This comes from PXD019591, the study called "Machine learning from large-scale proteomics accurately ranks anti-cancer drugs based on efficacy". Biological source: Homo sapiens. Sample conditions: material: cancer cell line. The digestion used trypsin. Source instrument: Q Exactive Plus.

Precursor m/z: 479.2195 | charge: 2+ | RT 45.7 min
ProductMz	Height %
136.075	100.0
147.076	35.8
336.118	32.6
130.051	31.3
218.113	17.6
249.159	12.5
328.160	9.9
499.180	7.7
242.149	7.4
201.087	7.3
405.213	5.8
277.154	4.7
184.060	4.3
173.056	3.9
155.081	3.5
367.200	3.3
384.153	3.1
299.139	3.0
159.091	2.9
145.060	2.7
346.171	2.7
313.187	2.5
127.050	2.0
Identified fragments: 147.08: y1 | 218.11: y2 | 346.17: y3 | 173.06: b2 | 336.12: b3 | 499.18: b4 | 130.05: y1-NH3 | 201.09: y2-NH3 | 328.16: y3-H2O | 145.06: a2 | 242.15: IQ internal | 249.16: YI-CO internal | 277.15: YI internal | 313.19: IQA internal | 384.15: GYY internal | 405.21: YIQ internal | 136.08: immonium Y
Peptide: DGYYIQAQ
Probability correct: 99%
Mods: none
Molecular formula: C43H60N10O15
Monoisotopic mass: 956.4240 Da
Precursor mass error: +0.5 ppm
Explained intensity: 94%
Bonds covered: 6 of 7
Source protein: GTP-binding nuclear protein Ran (RAN, P62826)
Measured neutral mass: 956.424 Da
Peptide ends: one end was not made by the enzyme